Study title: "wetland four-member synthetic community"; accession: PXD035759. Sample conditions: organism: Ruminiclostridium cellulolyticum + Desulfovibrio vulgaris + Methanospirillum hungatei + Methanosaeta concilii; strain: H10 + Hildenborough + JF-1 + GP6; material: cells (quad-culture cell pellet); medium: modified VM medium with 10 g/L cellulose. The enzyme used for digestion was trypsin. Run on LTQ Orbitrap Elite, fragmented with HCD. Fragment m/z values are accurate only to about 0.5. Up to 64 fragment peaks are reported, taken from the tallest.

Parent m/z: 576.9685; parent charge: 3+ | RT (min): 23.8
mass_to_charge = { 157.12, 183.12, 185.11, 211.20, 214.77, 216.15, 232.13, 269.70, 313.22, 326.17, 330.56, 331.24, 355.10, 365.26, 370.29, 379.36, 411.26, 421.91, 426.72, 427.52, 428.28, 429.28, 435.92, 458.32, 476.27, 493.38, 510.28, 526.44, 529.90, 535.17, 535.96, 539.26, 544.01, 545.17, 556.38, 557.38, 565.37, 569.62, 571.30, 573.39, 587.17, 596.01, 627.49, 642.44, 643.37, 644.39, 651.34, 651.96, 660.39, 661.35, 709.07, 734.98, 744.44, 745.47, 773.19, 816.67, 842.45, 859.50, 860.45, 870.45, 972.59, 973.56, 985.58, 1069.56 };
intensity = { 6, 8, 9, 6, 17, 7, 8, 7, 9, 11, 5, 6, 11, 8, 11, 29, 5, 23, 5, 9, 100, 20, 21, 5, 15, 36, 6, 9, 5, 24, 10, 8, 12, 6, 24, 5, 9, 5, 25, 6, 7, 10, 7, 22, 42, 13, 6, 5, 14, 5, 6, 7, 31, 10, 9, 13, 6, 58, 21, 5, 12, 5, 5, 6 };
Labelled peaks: y2 +GR (232.13); y3 +V (331.24); y4 +P (428.28); y4(2+) (214.77); y5 +Q (556.38); y6 +S (643.37); y7 +T (744.44); y8 +D (859.50); y9 +L (972.59); y12(2+) +PSP (627.49); y13(2+) +Y (709.07); y14(2+) +K (773.19); y15(2+) +S (816.67); b2 +PS (185.11); b3 +K (313.22); b4 +Y (476.27); b5 +P (573.39); b6 +S (660.39); b7(2+) +P (379.36); b8 +L (870.45); b8(2+) (435.92); b9 +D (985.58); b9(2+) (493.38); b10(2+) +T (544.01); b12(2+) +SQ (651.34); y4-17 (411.26); y8-17 (842.45); y10-18(2+) (526.44); b4-18 (458.32); b12-18(2+) or b6-18 (642.44); prec-18(3+) (571.30); y4 M+1 (429.28); y5 M+1 (557.38); y6 M+1 (644.39); b6 M+1 (661.35); y7 M+1 (745.47); y8 M+1 (860.45); y9 M+1 (973.56)
Best candidate: PSKYPSPLDTSQPVGR
Estimated probability: 0.99
Lower-ranked matches: -
Modified residues: none; Elemental formula: C76H121N21O25; Calculated mass: 1727.8842 Da; Error: -0.3 ppm; Explained intensity: 74%; Bond coverage: 14 of 15